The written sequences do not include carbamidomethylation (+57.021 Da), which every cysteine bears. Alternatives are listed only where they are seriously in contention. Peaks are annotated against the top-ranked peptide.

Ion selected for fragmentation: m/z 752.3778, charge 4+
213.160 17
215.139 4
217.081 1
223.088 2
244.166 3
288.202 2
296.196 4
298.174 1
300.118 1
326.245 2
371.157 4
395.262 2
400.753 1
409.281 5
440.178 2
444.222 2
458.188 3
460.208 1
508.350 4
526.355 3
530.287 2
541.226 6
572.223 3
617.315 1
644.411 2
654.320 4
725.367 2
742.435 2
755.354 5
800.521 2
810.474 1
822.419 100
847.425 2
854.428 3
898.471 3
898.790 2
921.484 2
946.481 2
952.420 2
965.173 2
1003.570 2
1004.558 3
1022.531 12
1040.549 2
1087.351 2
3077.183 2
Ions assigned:
* 213.160 = b2
* 215.139 = internal-LT
* 217.081 = internal-TD
* 298.174 = internal-TVP
* 300.118 = internal-DPS
* 326.245 = b3
* 371.157 = internal-DPSA
* 409.281 = b4-H2O
* 444.222 = internal-PAFQ
* 458.188 = internal-PSADS
* 508.350 = b5-H2O
* 526.355 = b5
* 654.320 = y5
* 725.367 = y6
* 742.435 = b7
* 822.419 = y7
* 847.425 = y16++
* 921.484 = y8
* 1022.531 = y9
Candidates, best first:
  VILTVTDPSADSNPGSTDTITVPAFQMTK - 0.90
PTMs: none
Chemical formula: C130H212N32O47S
Calculated monoisotopic mass: 3005.4903 Da
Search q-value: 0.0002
Source protein: Uncharacterized protein (NVIE_016740, A0A060HS03)
Protein positions: 618-646
Order not fixed by the main ion series: V1-I2, T4-V5, T6-D7, P8-N13, P14-I20, F25-K29

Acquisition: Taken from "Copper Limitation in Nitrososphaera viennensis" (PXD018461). Source organism: Nitrososphaera viennensis EN76. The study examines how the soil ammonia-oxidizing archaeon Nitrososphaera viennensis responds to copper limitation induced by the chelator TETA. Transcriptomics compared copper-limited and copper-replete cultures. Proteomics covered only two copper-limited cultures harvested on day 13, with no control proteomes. Conditions of this sample: strain: EN76; material: cells; treatment: copper limitation (TETA chelator); time: 13 days; extract: TRIzol protein extract. Enzymatic digestion was performed using trypsin. Instrument of acquisition: Q Exactive Plus. Multiply charged fragments may be listed at their singly charged m/z, since the data were charge-deconvoluted.